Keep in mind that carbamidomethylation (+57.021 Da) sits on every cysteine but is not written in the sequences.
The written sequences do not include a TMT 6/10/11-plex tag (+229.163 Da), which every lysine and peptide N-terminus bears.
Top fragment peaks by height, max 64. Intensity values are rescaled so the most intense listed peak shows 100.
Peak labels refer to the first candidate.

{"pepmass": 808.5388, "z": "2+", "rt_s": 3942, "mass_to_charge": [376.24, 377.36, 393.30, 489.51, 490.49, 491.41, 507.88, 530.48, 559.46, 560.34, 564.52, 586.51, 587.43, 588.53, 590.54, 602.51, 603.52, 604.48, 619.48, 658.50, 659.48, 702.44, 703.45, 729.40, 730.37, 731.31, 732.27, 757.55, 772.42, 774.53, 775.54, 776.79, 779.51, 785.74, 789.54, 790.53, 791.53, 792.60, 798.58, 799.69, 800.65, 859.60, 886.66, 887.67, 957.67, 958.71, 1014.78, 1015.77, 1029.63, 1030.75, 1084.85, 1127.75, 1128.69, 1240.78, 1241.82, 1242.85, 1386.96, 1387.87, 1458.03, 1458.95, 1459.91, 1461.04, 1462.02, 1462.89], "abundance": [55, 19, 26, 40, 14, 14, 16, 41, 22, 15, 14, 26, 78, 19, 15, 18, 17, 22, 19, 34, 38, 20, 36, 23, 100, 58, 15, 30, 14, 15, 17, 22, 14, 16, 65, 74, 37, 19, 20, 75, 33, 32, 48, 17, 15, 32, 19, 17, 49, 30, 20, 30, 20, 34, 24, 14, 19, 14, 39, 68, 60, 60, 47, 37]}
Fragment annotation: y1 at 376.24 | y2 at 489.51 | y3 at 602.51 | y4 at 659.48 | y5 at 730.37 | y6 at 859.60 | y7 at 958.71 | y8 at 1029.63 | b1 at 587.43 | b2 at 658.50 | b3 at 757.55 | b4 at 886.66 | b5 at 957.67 | b6 at 1014.78 | b6++ at 507.88 | b7 at 1127.75 | b7++ at 564.52 | b8 at 1240.78 | a1 at 559.46 | precursor-H2O++ at 799.69 | y1 isotope at 377.36 | y2 isotope at 490.49 | b1 isotope at 588.53 | y5 isotope at 731.31 | b4 isotope at 887.67 | y8 isotope at 1030.75 | b7 isotope at 1128.69 | b8 isotope at 1241.82
Peptide matches:
- KAVEAGLLK [near certain, 99%]
PTMs: only the fixed ones
Calculated monoisotopic mass: 1615.0641 Da
Matched intensity: 49%
Cleavages seen: 8 of 8
Neutral mass: 1615.063 Da

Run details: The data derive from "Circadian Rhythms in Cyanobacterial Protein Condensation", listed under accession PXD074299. Sample source (organism): Synechococcus elongatus PCC 7942 = FACHB-805. The sample: strain: PCC 7942; time: dusk; extract: soluble supernatant fraction. Proteins were subjected to digestion with trypsin. MS2 spectra: CID, acquired on Orbitrap Fusion Lumos. Low-resolution MS/MS; allow 0.5 m/z on fragment masses.